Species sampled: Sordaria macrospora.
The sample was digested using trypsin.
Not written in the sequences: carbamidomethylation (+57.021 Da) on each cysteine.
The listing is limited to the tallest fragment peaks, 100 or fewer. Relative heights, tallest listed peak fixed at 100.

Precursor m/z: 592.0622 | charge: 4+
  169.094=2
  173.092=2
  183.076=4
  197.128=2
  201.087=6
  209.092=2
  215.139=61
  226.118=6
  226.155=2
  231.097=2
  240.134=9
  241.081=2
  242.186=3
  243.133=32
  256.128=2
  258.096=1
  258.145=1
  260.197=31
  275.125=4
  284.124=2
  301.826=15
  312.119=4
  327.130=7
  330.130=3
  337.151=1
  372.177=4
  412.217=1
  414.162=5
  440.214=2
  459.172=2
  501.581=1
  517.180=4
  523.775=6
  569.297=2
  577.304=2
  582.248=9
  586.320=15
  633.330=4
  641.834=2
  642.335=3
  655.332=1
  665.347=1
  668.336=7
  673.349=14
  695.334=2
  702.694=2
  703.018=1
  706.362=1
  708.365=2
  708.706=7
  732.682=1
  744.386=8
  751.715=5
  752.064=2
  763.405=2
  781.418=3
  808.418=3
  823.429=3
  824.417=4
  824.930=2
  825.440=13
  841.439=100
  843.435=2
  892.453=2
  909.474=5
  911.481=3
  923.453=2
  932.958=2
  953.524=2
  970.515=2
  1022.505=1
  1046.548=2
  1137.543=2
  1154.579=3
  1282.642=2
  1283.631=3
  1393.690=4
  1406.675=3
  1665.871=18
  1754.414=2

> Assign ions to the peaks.
y2 +LK: 260.197
y5 +PND: 586.320
y6 +S: 673.349
y7 +A: 744.386
y8 +P: 841.439
y15: 1665.871
y18 3+ +AEK: 665.347
y19 3+ +E: 708.365
b2 +LE: 243.133
b3 +E: 372.177
b10 2+: 577.304
b11 +E: 1282.642
b11 2+: 641.834
b19 3+: 702.694
y2-H2O: 242.186
y5-NH3: 569.297
y6-H2O: 655.332
y8-H2O: 823.429
y8-NH3: 824.417
y8-H2O 2+: 412.217
y15-NH3 2+: 824.930
a2: 215.139
int. EA-CO: 173.092
int. EA-H2O: 183.076
int. EA: 201.087
int. KP: 226.155
int. EK-H2O: 240.134
int. PAS: 256.128
int. EK: 258.145
int. EEA-H2O: 312.119
int. PND: 327.130
int. EEA: 330.130
int. SPND: 414.162
int. PNDL: 440.214
int. EEAE: 459.172
int. PASPND: 582.248

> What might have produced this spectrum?
LEEAEKPKVEENKPASPNDLK
Estimated confidence: 99%

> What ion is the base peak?
m/z 841.439 is labelled y8, which refers to the last 8 residues (PASPNDLK), charge 1+.